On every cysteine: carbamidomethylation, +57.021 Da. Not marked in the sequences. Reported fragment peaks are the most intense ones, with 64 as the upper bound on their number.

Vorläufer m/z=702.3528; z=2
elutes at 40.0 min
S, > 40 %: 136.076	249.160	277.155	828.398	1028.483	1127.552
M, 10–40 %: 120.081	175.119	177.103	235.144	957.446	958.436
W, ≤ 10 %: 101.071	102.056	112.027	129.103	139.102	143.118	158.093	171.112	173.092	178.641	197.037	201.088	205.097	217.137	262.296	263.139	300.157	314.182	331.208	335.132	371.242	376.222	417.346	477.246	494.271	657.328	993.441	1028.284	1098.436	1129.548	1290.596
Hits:
* LYVAEGNYYGVR | uncertain, 50%
* IYVAEGNYYGVR | uncertain, 50%
Observed mass: 1402.691 Da
Peaks accounted for, assuming the first: immonium Y (136.076), a2 (249.160), y9 (1028.483), y10 (1127.552), b2 (277.155), y7 (828.398), y8 (957.446), y1 (175.119), YV-CO internal (235.144), VA internal (171.112), y4 (494.271), YV internal (263.139), y3 (331.208), b3 (376.222), VA-CO internal (143.118), AE internal (201.088), y4-NH3 (477.246), y5 (657.328), y11 (1290.596), y1-NH3 (158.093), AE-CO internal (173.092), y3-NH3 (314.182), immonium E (102.056), GNY internal (335.132), VAE internal (300.157)

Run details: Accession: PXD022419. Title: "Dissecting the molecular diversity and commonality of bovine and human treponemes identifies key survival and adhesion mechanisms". The digesting enzyme was trypsin. Tandem mass spectra were obtained on Q Exactive.